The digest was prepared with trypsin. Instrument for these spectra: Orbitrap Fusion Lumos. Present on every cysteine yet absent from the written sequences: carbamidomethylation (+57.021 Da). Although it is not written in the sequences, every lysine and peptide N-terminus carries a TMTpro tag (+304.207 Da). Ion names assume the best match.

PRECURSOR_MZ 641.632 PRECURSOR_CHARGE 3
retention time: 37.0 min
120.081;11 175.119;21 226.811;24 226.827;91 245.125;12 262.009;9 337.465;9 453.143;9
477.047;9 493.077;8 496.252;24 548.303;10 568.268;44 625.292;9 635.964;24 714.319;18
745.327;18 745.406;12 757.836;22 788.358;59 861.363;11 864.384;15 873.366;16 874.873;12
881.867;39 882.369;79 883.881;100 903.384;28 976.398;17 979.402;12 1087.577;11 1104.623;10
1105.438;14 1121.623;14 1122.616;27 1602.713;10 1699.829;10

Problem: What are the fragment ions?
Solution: 120.081 is F immonium | 175.119 is y1+ | 245.125 is y2-NH3+ | 496.252 is y4+ | 548.303 is b2+ | 568.268 is b7++ | 625.292 is y5+ | 635.964 is p-NH3+++ | 714.319 is b9++ | 745.327 is y12++ | 757.836 is b10++ | 788.358 is y6+ | 903.384 is y7+ | 1105.438 is y9+

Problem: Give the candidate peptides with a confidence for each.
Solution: ENNRSDDYESFSR
Assignment confidence: 0.99